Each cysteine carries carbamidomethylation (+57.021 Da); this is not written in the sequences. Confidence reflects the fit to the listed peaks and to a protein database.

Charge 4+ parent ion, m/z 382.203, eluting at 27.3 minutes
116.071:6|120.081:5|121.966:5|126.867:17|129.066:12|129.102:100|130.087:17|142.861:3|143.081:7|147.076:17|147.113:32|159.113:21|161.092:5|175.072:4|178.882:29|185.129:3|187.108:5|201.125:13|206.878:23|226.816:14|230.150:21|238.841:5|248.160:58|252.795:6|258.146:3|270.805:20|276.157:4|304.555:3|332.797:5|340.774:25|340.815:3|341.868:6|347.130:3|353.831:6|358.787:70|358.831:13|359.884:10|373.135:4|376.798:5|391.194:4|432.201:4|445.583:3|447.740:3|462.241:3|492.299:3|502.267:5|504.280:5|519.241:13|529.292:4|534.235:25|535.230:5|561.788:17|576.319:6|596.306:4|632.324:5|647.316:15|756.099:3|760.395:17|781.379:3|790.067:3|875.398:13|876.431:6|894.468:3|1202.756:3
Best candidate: SSTKDLLFRDDTK [firm, 99%]
Molecular formula: C65H108N18O24; Monoisotopic mass: 1524.7784 Da
Interpreted peaks: y1 (147.113), y2 (248.160), y6 (781.379), y6²⁺ (391.194), y7 (894.468), y7²⁺ (447.740), y8²⁺ (504.280), y9²⁺ (561.788), b2 (175.072), b5 (519.241), b6 (632.324), y1-H2O (129.102), y1-NH3 (130.087), y2-H2O (230.150), y2-NH3²⁺ (116.071), a2 (147.076), imm(F) (120.081)

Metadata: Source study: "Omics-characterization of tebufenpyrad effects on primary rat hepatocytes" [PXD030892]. Sample source (organism): Rattus norvegicus. The sample: treatment: vehicle (DMSO); dose: 0 µM (1% DMSO); time: 24 h. Protease: trypsin. Instrument = Q Exactive.